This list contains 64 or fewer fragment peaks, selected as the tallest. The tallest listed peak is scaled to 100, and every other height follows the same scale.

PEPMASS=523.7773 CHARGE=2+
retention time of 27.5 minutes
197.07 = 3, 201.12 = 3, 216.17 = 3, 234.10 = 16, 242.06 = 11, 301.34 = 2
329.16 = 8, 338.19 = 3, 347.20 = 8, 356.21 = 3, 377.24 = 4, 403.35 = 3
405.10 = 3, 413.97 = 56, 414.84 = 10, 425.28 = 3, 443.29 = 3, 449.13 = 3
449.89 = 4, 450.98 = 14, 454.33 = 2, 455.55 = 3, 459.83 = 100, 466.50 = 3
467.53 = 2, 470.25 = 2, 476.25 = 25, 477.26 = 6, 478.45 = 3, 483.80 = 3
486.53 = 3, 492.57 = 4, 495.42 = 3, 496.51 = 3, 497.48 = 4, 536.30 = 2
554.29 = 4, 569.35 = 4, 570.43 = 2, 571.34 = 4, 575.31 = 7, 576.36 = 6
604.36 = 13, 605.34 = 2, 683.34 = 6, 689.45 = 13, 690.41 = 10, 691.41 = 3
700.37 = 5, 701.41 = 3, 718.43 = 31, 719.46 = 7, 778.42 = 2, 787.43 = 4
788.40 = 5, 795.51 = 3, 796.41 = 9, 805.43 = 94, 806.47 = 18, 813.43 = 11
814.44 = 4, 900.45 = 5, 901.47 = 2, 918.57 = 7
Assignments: y2 +SK (234.10), y3 +I (347.20), y4 +E (476.25), y5 +Q (604.36), y6 +N (718.43), y7 +S (805.43), y8 +I (918.57), y8++ (459.83), b3 +GAI (242.06), b4 +S (329.16), b5 +N (443.29), b6 +Q (571.34), b8 +EI (813.43), b9 +S (900.45), y2-H2O (216.17), y7-H2O (787.43), y7-NH3 (788.40), y8-H2O++ (450.98), b5-H2O (425.28), b6-NH3 (554.29), b7-NH3 (683.34), b8-H2O (795.51), b8-NH3 (796.41), y4 iso1 (477.26), y5 iso1 (605.34), y6 iso1 (719.46), y7 iso1 (806.47), b8 iso1 (814.44)
Peptide: GAISNQEISK
How sure: 99%
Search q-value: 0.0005; Residues the ladder does not order: G1-A2

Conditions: The study's record names Mesomycoplasma hyopneumoniae 232 and Mycoplasma feriruminatoris. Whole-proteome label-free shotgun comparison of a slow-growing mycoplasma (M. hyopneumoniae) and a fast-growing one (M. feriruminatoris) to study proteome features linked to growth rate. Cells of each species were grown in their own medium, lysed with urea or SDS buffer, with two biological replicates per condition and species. Experimental condition: strain: 232; material: cells; medium: Hayflick medium without glucose with 0.5% sodium pyruvate; time: 48 h growth. The digest was prepared with trypsin. MS/MS on LTQ Orbitrap Velos, fragmentation by CID. The fragment scans are low resolution (about ±0.5 m/z).